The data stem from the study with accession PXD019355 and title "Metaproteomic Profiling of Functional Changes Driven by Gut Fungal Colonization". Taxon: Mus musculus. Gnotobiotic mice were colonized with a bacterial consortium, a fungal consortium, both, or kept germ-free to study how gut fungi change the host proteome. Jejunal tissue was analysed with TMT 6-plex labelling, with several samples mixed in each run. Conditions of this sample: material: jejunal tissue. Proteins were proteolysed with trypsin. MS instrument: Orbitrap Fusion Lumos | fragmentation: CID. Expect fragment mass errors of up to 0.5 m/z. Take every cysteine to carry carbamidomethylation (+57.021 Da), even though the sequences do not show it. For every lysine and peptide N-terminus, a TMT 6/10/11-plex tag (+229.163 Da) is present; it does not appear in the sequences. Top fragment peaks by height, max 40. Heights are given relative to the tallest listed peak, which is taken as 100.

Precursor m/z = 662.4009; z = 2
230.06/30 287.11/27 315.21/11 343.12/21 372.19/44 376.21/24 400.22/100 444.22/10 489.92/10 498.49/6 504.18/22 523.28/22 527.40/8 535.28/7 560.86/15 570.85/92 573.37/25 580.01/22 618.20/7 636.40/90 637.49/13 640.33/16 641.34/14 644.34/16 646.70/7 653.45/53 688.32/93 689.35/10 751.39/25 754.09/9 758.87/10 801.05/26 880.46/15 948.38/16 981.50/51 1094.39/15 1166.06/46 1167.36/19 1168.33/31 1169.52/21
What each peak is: 376.21 (y1+ +K), 523.28 (y2+ +F), 636.40 (y3+ +L), 751.39 (y4+ +D), 880.46 (y5+ +E), 981.50 (y6+ +T), 343.12 (b1+ +L), 444.22 (b2+ +T), 573.37 (b3+ +E), 688.32 (b4+ +D), 948.38 (b6+ +LF), 315.21 (a1+), 653.45 (parent-H2O++), 637.49 (y3+ 13C), 689.35 (b4+ 13C)
Peptide: LTEDLFK
Assignment confidence: 99%
Mods: only the fixed ones; Formula: C56[13C]8H104N10[15N]2O17; Cleavages seen: 6 of 6; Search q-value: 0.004; Source protein: Aminopeptidase N (Anpep, P97449); Residues: 490-496; Organism: Mus musculus; Measured neutral mass: 1322.787 Da; Peptide ends: one end was not made by the enzyme; Residues whose order the peaks leave open: none